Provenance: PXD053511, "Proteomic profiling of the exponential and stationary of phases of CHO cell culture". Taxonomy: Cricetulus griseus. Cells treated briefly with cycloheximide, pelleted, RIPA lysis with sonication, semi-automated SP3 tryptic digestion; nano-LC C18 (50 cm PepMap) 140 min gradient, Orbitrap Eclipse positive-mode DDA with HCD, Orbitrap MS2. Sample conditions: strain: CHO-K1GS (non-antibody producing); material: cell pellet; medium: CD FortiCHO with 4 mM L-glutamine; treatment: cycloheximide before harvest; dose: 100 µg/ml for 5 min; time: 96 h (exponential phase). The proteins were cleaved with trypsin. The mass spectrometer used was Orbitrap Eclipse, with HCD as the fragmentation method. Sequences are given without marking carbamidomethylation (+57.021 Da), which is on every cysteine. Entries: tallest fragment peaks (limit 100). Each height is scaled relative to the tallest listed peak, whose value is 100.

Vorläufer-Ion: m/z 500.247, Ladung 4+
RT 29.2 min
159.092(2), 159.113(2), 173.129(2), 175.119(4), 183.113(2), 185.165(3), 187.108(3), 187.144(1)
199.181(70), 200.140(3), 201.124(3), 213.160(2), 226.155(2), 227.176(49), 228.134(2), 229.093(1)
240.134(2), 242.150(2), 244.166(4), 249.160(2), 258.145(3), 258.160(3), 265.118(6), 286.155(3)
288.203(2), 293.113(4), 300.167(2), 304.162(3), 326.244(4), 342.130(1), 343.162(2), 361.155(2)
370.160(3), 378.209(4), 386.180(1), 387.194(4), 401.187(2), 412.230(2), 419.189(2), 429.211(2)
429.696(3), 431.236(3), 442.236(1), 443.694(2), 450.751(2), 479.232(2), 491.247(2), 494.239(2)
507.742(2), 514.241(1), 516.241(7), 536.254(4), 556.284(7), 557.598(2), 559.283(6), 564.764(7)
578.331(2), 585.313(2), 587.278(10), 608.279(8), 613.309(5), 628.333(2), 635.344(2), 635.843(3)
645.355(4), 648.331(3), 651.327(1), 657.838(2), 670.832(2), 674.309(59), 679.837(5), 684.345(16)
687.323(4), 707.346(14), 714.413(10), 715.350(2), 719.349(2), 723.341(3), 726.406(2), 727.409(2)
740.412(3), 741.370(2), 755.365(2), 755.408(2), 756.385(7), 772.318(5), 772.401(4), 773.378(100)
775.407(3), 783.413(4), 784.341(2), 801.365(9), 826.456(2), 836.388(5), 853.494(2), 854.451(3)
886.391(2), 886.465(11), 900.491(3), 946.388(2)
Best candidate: AFTHGVAVSGGGGVNMGSHQK
ID confidence: probable, 90%
Lower-ranked matches: n/a
PTMs: none
Elemental formula: C84H132N28O27S
Monoisotopic mass: 1996.9537 Da
Explained intensity: 13%
Cleavages seen: 12 of 20
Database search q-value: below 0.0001
Order not shown by the fragments: A1-G5, G13-V14, G17-S18, H19-K21
Assigned peaks:
258.145: y2-NH3
401.187: y7(2+)
412.230: y3
479.232: y9(2+)
507.742: y10(2+)
514.241: b5
536.254: y11(2+)
556.284: y5
564.764: y12(2+)
585.313: a6
608.279: y13(2+)
613.309: b6
684.345: b7
687.323: y6
783.413: b8
784.341: y7-NH3
801.365: y7
Likely interfering peptide: LLVDSNNPK, charge 2, m/z 500.28; its peaks: b2 227.176, y2 244.166, b3 326.244, y5 559.283, y6 674.309, b7 756.385, y7 773.378, y8 886.465